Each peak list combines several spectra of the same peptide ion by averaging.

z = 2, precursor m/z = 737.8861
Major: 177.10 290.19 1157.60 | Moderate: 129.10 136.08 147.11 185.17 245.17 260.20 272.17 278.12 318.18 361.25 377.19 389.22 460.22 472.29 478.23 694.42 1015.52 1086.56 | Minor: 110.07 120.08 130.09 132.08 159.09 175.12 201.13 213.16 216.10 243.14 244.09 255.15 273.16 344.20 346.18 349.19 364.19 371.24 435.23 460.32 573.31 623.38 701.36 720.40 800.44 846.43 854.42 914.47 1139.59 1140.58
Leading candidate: (cam)-FIAATNVNDTVPR
Posterior probability: 0.99
Theoretical neutral mass: 1473.7576 Da
Intensity explained: 55%
From protein: Threonine synthase (thrC, P00934)
Position in protein: 269-281
Fragment matches:
ion	m/z
y1	175.12
y2	272.17
y3	371.24
y4	472.29
y6	701.36
y7	800.44
y8	914.47
y9	1015.52
y10	1086.56
y11	1157.60
b2	318.18
b3	389.22
y2-NH3	255.15
y11-H2O	1139.59
y11-NH3	1140.58
a1	177.10
a2	290.19
internal TV	201.13
internal TN	216.10
Imm-F	120.08

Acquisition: The specimen is from Escherichia coli. Peptides were fragmented with HCD.